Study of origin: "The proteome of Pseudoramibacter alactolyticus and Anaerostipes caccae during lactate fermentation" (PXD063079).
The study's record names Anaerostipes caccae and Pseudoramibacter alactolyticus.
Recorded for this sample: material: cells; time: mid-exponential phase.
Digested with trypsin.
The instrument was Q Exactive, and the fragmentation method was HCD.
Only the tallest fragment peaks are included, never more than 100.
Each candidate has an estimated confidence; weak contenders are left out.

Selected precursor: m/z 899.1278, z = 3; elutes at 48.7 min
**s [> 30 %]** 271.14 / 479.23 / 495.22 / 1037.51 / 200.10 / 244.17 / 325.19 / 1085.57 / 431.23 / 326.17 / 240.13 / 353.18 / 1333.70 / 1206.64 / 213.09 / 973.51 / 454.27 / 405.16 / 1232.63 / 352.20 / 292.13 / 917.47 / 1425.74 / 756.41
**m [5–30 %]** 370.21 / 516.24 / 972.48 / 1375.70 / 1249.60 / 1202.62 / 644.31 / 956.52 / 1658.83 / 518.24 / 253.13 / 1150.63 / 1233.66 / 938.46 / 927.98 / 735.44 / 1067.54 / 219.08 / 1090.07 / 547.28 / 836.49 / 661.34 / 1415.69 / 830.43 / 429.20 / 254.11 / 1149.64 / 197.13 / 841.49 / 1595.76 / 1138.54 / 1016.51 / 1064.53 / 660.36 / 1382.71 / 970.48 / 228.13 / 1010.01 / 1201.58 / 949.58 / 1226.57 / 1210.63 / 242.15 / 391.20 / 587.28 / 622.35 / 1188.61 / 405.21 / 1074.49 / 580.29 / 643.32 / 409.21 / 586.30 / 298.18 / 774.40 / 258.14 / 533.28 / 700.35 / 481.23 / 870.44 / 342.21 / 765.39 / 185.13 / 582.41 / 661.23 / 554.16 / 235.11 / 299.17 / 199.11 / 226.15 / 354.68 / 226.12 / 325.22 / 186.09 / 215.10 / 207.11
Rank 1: AM(ox)WIKYEVPDITFEDMQKPLPK (prob. 90%)
Mass error: +6.6 ppm | Matched intensity: 24% | Backbone bonds with an ion: 14 of 21 | Protein: Alcohol dehydrogenase, iron-dependent (HMP0721_2053, E6MJ68) | Residues: 111-132 | Organism: Pseudoramibacter alactolyticus | Residues the ladder does not order: A1-M2, K5-Y6, P9-D10, M16-Q17, K18-L20, P21-K22
Peaks accounted for: 219.08 [b2], 226.15 [y2-H2O], 244.17 [y2], 326.17 [int. EVP], 405.16 [b3], 405.21 [b6++], 518.24 [b4], 582.41 [y5], 841.49 [y7], 870.44 [y15-H2O++], 938.46 [b7], 956.52 [y8], 1016.51 [y17-H2O++], 1037.51 [b8], 1067.54 [y9-H2O], 1085.57 [y9], 1232.63 [y10], 1249.60 [b10], 1333.70 [y11], 1658.83 [y14]